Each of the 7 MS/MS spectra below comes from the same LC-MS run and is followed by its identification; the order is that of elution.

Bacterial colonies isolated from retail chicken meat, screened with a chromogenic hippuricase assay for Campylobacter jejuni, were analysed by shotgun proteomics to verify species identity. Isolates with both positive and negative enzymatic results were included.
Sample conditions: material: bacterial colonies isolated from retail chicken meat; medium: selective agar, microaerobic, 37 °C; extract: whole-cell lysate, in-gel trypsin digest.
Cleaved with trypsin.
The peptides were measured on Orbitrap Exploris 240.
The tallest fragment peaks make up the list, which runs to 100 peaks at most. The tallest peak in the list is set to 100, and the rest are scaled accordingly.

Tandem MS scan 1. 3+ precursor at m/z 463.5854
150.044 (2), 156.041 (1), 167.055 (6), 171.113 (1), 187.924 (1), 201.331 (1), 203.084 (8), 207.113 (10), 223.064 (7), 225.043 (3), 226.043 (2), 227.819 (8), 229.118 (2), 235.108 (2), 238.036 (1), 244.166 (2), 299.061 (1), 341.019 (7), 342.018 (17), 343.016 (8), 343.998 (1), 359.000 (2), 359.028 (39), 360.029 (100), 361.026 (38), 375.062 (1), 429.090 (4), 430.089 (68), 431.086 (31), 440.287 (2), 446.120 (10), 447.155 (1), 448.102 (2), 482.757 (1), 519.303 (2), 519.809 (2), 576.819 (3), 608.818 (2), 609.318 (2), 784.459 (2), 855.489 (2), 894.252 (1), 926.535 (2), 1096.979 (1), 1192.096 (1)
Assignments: a2 (207.113), b2 (235.108), y2 (244.166), y4 (440.287), y7 (784.459), y8 (855.489), y9 (926.535)
Best match: SFVEAAESKPVPK (90%)

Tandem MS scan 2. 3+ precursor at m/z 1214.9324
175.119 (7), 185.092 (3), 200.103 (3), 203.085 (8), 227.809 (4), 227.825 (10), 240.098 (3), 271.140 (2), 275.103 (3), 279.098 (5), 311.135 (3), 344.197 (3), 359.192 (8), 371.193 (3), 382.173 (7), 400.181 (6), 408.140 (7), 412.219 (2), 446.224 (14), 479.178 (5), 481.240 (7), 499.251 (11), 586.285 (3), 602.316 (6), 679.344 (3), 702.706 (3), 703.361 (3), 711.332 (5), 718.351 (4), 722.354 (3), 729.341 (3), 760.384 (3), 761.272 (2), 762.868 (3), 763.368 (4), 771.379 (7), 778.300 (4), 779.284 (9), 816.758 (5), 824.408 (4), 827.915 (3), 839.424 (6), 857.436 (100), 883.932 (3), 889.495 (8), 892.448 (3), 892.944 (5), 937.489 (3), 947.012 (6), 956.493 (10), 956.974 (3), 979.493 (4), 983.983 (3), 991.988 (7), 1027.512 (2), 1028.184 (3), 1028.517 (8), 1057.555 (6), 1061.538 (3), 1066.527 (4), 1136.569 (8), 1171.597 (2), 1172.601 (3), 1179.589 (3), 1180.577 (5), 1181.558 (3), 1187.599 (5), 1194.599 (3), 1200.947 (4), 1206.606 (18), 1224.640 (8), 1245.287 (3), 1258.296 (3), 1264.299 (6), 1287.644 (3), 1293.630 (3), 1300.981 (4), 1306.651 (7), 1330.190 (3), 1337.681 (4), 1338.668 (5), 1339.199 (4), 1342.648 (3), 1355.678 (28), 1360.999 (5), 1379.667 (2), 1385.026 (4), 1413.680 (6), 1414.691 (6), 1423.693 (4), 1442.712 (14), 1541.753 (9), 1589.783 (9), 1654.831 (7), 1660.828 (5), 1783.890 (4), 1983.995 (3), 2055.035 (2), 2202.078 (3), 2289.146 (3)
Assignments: SP internal (185.092), AQ internal (200.103), QAA internal (271.140), b3-H2O (344.197), y3 (359.192), QIE internal (371.193), EQAA internal (400.181), NTVP internal (412.219), y4 (446.224), QIEQ internal (499.251), y6 (602.316), y7 (703.361), b6 (718.351), y8 (760.384), b13-NH3²⁺ (762.868), b13-NH3²⁺ iso1 (763.368), b13²⁺ (771.379), b14²⁺ (827.915), y9-H2O (839.424), y9 (857.436), b15-NH3²⁺ (883.932), b15²⁺ (892.448), b15²⁺ iso1 (892.944), y10 (956.493), b17²⁺ (991.988), b18²⁺ (1027.512), y11 (1057.555), y12 (1171.597), y12 iso1 (1172.601), b10 (1179.589), b23²⁺ (1293.630), y14-H2O (1337.681), y14-NH3 (1338.668), b11 (1342.648), y14 (1355.678), b12 (1413.680), y27²⁺ (1414.691), y15 (1442.712), b13 (1541.753), y16 (1589.783), b14 (1654.831), y17 (1660.828), b15 (1783.890)
Best match: FTLNQNPINHYAQIEQAAFSPSNTVPGTGVSPDK (99%)

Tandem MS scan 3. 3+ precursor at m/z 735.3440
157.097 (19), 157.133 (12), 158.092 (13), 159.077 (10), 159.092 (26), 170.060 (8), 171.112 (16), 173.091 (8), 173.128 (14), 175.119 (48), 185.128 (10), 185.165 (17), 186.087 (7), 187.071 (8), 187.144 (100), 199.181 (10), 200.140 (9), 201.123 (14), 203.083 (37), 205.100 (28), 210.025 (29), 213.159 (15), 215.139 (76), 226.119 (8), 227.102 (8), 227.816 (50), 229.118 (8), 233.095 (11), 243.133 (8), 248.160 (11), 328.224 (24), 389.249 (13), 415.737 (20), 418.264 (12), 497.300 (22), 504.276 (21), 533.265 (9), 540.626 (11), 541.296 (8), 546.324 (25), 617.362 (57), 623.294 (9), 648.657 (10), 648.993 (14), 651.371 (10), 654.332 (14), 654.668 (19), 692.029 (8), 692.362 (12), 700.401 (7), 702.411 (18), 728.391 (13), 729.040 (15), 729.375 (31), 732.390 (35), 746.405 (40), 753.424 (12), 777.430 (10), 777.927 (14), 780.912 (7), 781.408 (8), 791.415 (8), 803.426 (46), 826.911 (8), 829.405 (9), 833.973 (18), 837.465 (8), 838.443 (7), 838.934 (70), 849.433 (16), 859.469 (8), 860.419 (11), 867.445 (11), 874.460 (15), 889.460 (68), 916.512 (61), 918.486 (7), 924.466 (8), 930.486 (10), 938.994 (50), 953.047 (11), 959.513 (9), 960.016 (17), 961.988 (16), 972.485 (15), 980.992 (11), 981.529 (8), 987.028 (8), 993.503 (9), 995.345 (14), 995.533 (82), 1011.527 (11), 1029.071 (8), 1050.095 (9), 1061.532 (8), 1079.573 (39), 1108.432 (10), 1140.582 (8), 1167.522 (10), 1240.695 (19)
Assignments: y4-NH3²⁺ (201.123), a2 (205.100), b2 (233.095), y2 (248.160), y4 (418.264), y6 (546.324), y7 (617.362), y8-H2O (728.391), y8-NH3 (729.375), y8 (746.405), y10 (916.512), b9-NH3 (995.345), y11 (1079.573), b10-NH3 (1108.432)
Best match: TMGDDYNNTLYGIEAGAGLTK (90%)

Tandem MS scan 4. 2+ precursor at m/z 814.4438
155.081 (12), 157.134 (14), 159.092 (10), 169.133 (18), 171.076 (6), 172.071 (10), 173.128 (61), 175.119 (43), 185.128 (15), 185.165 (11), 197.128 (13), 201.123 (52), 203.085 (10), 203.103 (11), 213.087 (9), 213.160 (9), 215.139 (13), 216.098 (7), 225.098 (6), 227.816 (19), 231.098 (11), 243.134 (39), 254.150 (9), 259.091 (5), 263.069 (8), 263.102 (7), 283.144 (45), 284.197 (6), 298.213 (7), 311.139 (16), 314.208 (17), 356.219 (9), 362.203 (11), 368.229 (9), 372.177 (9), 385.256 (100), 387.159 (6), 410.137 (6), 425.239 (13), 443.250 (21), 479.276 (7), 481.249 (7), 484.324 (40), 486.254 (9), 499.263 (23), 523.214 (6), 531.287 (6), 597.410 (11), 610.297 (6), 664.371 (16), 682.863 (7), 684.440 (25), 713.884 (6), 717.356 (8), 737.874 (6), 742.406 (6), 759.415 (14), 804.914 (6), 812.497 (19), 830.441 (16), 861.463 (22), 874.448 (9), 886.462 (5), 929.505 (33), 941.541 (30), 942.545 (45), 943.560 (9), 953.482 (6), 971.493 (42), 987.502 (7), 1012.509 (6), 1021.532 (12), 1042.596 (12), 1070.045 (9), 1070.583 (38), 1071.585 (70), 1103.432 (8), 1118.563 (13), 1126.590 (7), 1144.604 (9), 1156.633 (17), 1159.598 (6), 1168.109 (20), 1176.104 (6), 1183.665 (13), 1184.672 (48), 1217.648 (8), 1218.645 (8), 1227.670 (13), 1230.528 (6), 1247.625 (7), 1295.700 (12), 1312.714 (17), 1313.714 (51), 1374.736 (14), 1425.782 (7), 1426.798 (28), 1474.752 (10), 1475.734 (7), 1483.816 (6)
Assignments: b2 (155.081), y1 (175.119), b3 (254.150), y4 (531.287), y6 (717.356), y7 (830.441), y8 (929.505), y9 (1042.596), y10 (1156.633), y11 (1227.670), y12 (1374.736)
Best match: GPVFANIVIADEINR (90%)
Probably co-isolated: FYTEEGNFDM[Oxidation]VGNNTPVFFVRDPMKFPDFIHSQK/5 at m/z 814.78, with b2 (311.139), y3 (362.203), y4 (499.263), y6 (759.415), y7 (874.448), y8 (971.493), b9 (1103.432), y9 (1118.563), y12 (1474.752)

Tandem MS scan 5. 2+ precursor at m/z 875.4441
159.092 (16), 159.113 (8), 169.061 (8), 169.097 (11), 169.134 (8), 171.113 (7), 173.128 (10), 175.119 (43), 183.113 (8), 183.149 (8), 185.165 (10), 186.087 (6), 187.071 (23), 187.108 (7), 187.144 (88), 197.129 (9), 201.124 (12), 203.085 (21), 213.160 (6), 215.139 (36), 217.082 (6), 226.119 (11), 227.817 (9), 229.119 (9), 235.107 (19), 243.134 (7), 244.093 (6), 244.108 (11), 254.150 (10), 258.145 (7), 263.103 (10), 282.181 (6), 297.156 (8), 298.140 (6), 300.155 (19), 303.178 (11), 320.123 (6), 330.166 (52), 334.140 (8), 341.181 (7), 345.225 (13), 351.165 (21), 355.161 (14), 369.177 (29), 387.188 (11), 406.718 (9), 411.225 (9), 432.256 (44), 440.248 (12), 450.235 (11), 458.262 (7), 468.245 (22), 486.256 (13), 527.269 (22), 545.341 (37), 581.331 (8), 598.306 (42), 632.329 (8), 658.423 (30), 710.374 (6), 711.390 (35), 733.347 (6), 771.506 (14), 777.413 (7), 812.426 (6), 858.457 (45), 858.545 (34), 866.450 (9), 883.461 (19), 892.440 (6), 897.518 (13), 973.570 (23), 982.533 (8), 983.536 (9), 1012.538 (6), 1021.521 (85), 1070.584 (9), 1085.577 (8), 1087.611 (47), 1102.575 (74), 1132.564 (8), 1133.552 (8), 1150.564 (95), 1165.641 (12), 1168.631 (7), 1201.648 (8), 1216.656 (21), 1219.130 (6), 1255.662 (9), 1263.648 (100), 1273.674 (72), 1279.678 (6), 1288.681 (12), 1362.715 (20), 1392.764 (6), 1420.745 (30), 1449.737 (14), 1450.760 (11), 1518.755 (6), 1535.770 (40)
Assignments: imm. W (159.092), y1 (175.119), b2 (244.108), y7 (777.413), b8 (858.457), precursor-H2O²⁺ (866.450), y8 (892.440), y10 (1102.575), y11 (1201.648), y12 (1288.681)
Best match: GWAFSVPIDESLTTAR (90%)

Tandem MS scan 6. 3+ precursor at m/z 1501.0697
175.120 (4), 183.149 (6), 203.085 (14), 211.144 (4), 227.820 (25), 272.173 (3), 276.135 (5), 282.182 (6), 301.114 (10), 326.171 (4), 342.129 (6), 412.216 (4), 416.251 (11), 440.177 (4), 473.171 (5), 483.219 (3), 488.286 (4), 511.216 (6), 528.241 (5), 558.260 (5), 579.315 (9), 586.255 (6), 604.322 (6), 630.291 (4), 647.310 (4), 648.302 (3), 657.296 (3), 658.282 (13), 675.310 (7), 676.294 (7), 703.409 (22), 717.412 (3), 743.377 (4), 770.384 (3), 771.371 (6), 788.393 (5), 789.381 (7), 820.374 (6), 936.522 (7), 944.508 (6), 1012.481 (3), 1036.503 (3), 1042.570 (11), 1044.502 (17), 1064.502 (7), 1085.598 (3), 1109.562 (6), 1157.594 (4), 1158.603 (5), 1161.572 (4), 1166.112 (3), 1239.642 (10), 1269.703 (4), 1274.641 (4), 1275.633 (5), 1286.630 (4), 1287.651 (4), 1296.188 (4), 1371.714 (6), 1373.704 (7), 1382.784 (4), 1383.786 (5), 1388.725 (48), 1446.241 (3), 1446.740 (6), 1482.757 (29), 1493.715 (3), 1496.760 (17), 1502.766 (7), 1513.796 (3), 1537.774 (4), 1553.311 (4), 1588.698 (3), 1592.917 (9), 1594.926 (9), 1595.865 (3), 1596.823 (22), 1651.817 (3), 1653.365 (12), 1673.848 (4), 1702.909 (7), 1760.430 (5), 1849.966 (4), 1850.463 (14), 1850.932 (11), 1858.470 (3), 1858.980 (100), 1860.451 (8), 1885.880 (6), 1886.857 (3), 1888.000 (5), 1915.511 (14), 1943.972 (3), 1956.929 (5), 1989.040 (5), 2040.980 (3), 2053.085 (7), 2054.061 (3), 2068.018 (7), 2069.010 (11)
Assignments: y1 (175.120), y2 (272.173), y5 (604.322), b6 (820.374), a8 (1036.503), y9 (1044.502), b8 (1064.502), y10 (1157.594), y10 iso1 (1158.603), b10 (1274.641), b10 iso1 (1275.633), y11 (1286.630), b11 (1373.704), y13 (1482.757), y14 (1595.865), b13 (1651.817), y18 (2068.018), y18 iso1 (2069.010)
Best match: QRYWGEPFPIVYDETGTPIALPDEMLPVELPEVDNFAPR (90%)

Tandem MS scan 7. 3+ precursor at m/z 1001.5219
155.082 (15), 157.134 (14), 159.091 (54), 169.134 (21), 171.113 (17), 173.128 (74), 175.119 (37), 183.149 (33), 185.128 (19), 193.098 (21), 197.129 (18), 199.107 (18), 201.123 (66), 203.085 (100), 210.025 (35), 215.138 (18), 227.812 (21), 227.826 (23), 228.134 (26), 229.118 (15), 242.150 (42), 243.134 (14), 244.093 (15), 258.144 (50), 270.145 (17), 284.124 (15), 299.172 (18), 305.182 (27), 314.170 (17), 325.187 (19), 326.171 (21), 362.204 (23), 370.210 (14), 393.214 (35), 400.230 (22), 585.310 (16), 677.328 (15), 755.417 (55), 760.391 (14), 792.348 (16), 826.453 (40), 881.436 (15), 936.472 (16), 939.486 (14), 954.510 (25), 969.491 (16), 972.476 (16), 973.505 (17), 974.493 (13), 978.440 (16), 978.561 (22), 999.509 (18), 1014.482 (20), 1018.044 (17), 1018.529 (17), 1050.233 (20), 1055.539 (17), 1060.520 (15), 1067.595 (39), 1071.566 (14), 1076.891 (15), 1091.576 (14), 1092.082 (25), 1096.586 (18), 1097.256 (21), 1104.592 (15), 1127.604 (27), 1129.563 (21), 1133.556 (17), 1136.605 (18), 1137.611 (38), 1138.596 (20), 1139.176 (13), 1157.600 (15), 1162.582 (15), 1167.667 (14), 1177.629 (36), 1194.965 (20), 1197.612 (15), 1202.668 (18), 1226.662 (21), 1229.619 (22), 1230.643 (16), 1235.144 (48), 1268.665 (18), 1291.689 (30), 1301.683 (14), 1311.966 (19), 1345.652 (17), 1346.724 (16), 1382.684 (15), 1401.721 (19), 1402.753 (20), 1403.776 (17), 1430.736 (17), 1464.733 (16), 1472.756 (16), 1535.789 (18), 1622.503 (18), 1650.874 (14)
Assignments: a2 (173.128), b2 (201.123), b3 (258.144), y3 (305.182), y10 (978.561), y19²⁺ (1018.044), y20²⁺ (1091.576), y20²⁺ iso1 (1092.082), y22²⁺ (1177.629), y12 (1202.668), y23²⁺ (1235.144), y24²⁺ (1291.689), y26²⁺ (1401.721), y14 (1402.753)
Best match: SLGYIDTAFEFVKETVSHGGSILFVGTK (90%)